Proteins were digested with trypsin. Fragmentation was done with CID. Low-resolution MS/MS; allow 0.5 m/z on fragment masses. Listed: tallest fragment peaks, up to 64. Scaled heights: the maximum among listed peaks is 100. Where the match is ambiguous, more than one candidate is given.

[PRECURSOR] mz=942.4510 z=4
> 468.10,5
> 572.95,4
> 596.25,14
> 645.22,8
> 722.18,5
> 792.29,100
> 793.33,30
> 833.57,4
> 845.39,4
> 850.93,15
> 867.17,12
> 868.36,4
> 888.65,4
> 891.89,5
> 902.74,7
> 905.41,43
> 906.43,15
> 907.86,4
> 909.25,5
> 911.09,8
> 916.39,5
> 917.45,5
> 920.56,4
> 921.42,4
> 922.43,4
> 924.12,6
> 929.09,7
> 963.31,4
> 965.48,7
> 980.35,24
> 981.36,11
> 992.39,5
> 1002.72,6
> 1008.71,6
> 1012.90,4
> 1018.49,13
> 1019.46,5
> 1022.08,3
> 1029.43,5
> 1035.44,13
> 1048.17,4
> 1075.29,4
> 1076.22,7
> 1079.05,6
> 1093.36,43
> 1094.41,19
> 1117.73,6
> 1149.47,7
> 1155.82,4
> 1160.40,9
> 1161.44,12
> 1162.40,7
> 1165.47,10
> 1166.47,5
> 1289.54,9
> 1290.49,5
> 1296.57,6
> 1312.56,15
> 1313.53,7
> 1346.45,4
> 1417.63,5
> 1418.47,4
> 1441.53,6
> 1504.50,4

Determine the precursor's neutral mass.
By the relation M = (m/z − 1.00728) × 4, M is 3765.775 Da.

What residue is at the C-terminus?
The residue is arginine (R).

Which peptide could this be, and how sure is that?
RAGAEGSSNVFSM[Oxidation]FDQTQIQEFKEAFTVIDQNR
Reliability: very strong

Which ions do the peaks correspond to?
{"y5+": 645.22, "y7+": 845.39, "b16++": 850.93, "b18++": 965.48, "y8+": 992.39, "b19++": 1022.08, "b31+++": 1160.40}

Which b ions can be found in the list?
b16, b18, b19 and b31.

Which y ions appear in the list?
y5, y7 and y8.

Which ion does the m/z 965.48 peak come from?
m/z 965.48 is labelled b18++, which refers to the first 18 residues (RAGAEGSSNVFSMFDQTQ), charge 2+.